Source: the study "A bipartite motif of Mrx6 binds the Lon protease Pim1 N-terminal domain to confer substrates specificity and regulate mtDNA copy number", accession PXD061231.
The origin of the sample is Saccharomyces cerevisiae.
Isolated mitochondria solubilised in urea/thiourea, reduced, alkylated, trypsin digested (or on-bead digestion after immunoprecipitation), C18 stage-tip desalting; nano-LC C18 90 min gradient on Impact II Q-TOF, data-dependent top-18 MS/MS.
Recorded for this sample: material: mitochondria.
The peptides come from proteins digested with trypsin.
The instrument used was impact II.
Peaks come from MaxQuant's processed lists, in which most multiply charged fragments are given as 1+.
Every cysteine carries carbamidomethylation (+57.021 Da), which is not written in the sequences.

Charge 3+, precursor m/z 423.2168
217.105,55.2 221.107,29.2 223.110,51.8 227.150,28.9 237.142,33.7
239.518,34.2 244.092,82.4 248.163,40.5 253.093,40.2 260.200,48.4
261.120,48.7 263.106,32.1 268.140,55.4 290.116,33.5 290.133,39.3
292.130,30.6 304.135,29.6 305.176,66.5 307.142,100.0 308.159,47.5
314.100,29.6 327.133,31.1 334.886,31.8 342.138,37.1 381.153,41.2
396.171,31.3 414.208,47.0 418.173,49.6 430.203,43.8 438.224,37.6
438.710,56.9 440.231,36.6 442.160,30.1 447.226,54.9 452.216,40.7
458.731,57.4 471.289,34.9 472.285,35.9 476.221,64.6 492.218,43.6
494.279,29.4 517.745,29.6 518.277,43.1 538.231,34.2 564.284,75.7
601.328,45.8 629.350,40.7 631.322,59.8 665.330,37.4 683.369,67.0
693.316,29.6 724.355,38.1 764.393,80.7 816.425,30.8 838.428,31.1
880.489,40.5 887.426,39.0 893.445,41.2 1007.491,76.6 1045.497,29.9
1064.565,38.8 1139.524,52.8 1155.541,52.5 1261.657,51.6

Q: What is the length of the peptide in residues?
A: Length: 10 residues.

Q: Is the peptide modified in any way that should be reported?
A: No modifications to list.

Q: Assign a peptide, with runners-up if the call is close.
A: LFNESLKECK - 99%

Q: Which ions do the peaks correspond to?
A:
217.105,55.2 [n/a] 221.107,29.2 [n/a] 223.110,51.8 [n/a] 227.150,28.9 [n/a] 237.142,33.7 [n/a]
239.518,34.2 [n/a] 244.092,82.4 [n/a] 248.163,40.5 [n/a] 253.093,40.2 [n/a] 260.200,48.4 [n/a]
261.120,48.7 [n/a] 263.106,32.1 [n/a] 268.140,55.4 [n/a] 290.116,33.5 [y_2-NH3] 290.133,39.3 [n/a]
292.130,30.6 [n/a] 304.135,29.6 [n/a] 305.176,66.5 [n/a] 307.142,100.0 [y_2] 308.159,47.5 [n/a]
314.100,29.6 [n/a] 327.133,31.1 [n/a] 334.886,31.8 [n/a] 342.138,37.1 [n/a] 381.153,41.2 [n/a]
396.171,31.3 [n/a] 414.208,47.0 [n/a] 418.173,49.6 [y_3-H2O] 430.203,43.8 [n/a] 438.224,37.6 [y_7-H2O²⁺]
438.710,56.9 [y_7-NH3²⁺] 440.231,36.6 [n/a] 442.160,30.1 [n/a] 447.226,54.9 [y_7²⁺] 452.216,40.7 [n/a]
458.731,57.4 [n/a] 471.289,34.9 [n/a] 472.285,35.9 [n/a] 476.221,64.6 [n/a] 492.218,43.6 [n/a]
494.279,29.4 [n/a] 517.745,29.6 [n/a] 518.277,43.1 [n/a] 538.231,34.2 [n/a] 564.284,75.7 [y_4]
601.328,45.8 [n/a] 629.350,40.7 [n/a] 631.322,59.8 [n/a] 665.330,37.4 [n/a] 683.369,67.0 [n/a]
693.316,29.6 [n/a] 724.355,38.1 [n/a] 764.393,80.7 [y_6] 816.425,30.8 [n/a] 838.428,31.1 [n/a]
880.489,40.5 [n/a] 887.426,39.0 [n/a] 893.445,41.2 [y_7] 1007.491,76.6 [y_8] 1045.497,29.9 [n/a]
1064.565,38.8 [n/a] 1139.524,52.8 [n/a] 1155.541,52.5 [n/a] 1261.657,51.6 [n/a]

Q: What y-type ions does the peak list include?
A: y2, y4, y6, y7 and y8.

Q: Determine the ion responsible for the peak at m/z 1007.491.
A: m/z 1007.491 is due to y_8, that is, the last 8 residues (NESLKECK), charge 1+.

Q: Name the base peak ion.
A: m/z 307.142: y_2, the last 2 residues (CK), charge 1+.